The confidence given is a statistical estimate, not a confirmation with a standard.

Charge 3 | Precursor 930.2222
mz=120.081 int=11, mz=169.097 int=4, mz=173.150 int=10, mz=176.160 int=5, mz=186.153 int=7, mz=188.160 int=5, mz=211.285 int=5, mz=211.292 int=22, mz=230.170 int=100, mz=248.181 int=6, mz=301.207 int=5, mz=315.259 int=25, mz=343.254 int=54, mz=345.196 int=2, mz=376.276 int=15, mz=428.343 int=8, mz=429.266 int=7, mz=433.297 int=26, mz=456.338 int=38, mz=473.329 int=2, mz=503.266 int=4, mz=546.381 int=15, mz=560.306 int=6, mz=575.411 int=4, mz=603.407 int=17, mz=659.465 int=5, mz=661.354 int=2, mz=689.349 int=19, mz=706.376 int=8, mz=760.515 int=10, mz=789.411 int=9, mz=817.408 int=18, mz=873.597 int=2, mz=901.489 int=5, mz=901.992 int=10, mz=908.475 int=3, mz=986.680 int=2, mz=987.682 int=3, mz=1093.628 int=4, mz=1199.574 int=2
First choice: (+229.16)-IIFPAAEDK(+229.16)DQDLITIIGK(+229.16) via the M+1 peak (prob. 90%)
Modified residues: a TMT 6/10/11-plex tag on the N-terminus, a TMT 6/10/11-plex tag on K9 and a TMT 6/10/11-plex tag on K19
Elemental formula: C120[13C]12H218N25[15N]3O36
Monoisotopic mass: 2786.6402 Da
Explained intensity: 70%
Organism: Mus musculus
Observed mass: 2787.645 Da (M+1 peak)
Residues the ladder does not order: P4-D12
Marked peaks:
mz=120.081 int=11 ion=imm(F), mz=169.097 int=4 ion=int(PA), mz=173.150 int=10 ion=unknown, mz=176.160 int=5 ion=unknown, mz=186.153 int=7 ion=unknown, mz=188.160 int=5 ion=unknown, mz=211.285 int=5 ion=unknown, mz=211.292 int=22 ion=unknown, mz=230.170 int=100 ion=cleaved tag, mz=248.181 int=6 ion=unknown, mz=301.207 int=5 ion=unknown, mz=315.259 int=25 ion=a1, mz=343.254 int=54 ion=b1, mz=345.196 int=2 ion=unknown, mz=376.276 int=15 ion=y1, mz=428.343 int=8 ion=a2, mz=429.266 int=7 ion=unknown, mz=433.297 int=26 ion=y2, mz=456.338 int=38 ion=b2, mz=473.329 int=2 ion=unknown, mz=503.266 int=4 ion=unknown, mz=546.381 int=15 ion=y3, mz=560.306 int=6 ion=unknown, mz=575.411 int=4 ion=a3, mz=603.407 int=17 ion=b3, mz=659.465 int=5 ion=y4, mz=661.354 int=2 ion=unknown, mz=689.349 int=19 ion=unknown, mz=706.376 int=8 ion=unknown, mz=760.515 int=10 ion=y5, mz=789.411 int=9 ion=unknown, mz=817.408 int=18 ion=unknown, mz=873.597 int=2 ion=y6, mz=901.489 int=5 ion=b12++, mz=901.992 int=10 ion=b12++ 13C, mz=908.475 int=3 ion=unknown, mz=986.680 int=2 ion=y7, mz=987.682 int=3 ion=y7 13C, mz=1093.628 int=4 ion=unknown, mz=1199.574 int=2 ion=unknown

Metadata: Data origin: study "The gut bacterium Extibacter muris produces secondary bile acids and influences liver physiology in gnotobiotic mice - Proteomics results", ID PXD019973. Sample species: Mus musculus. Mice were colonized from birth with the minimal microbiota Oligo-MM with or without Extibacter muris and fed a low-fat or high-fat diet for eight weeks. Liver proteomes were measured by TMT-labelled untargeted proteomics to assess the effect of E. muris colonization. Recorded for this sample: material: liver. Protein cleavage by trypsin. The mass spectrometer was Q Exactive HF.